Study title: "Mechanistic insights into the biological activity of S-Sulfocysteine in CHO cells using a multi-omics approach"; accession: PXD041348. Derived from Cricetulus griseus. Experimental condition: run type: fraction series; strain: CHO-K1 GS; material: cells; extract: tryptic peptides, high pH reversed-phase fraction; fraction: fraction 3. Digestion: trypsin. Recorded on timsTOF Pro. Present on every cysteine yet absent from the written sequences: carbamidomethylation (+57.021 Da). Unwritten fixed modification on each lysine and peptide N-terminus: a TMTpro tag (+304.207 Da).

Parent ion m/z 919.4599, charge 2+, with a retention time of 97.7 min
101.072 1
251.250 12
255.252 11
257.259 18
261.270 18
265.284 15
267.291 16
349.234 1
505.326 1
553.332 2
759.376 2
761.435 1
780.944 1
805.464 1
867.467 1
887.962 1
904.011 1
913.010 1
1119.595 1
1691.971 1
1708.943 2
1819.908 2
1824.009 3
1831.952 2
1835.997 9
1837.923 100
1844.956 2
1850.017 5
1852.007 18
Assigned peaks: 759.38 y6, 553.33 b2, 867.47 b4, 1837.92 parent, 101.07 imm Q
Suggested sequence: TFQWPDNQDVQR (very likely)
Chemical formula: C75[13C]7H121N21[15N]2O25; Calculated monoisotopic mass: 1836.9080 Da; Precursor mass error: -1.5 ppm; Share of listed intensity explained: 42%; Bonds covered: 3 of 11; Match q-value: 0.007; Residues the ladder does not order: T1-F2, Q3-W4, P5-D6, N7-R12